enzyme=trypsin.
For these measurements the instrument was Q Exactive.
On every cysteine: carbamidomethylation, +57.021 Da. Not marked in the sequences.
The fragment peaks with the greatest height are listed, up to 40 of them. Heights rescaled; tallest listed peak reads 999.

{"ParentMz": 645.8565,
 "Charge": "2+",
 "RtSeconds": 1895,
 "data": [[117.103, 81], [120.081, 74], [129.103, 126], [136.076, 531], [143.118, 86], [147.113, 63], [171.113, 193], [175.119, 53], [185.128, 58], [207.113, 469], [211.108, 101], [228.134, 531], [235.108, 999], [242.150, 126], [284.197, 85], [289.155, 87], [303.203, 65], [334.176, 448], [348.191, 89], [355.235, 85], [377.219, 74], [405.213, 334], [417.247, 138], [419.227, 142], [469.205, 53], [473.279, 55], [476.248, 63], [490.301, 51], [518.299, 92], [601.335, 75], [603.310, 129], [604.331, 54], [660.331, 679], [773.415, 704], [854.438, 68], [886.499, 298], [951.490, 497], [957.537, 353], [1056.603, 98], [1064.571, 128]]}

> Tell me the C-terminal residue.
The residue is lysine (K).

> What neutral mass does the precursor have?
That works out to 1289.698 Da: (m/z − 1.00728) × 2.

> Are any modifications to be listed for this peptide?
The answer is no.

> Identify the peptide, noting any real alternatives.
YAVAIIGGENGVK
Chance of being right: 0.99

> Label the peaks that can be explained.
129.103 (y1-H2O) | 136.076 (Imm-Y) | 143.118 (int(AV-CO)) | 147.113 (y1) | 171.113 (int(AV)) | 185.128 (int(AI)) | 207.113 (a2) | 228.134 (int(IGG)) | 235.108 (b2) | 242.150 (int(AVA)) | 284.197 (int(VAI)) | 303.203 (y3) | 334.176 (b3) | 355.235 (int(AVAI)) | 377.219 (a4) | 405.213 (b4) | 417.247 (y4) | 490.301 (a5) | 518.299 (b5) | 603.310 (y6) | 660.331 (y7) | 773.415 (y8) | 886.499 (y9) | 957.537 (y10) | 1056.603 (y11)

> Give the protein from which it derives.
Lipoprotein (MXAN_7039, Q1CWS1), residues 174 to 186.

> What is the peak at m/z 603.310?
The peak at m/z 603.310 is y6: the last 6 residues (GENGVK), charge 1+.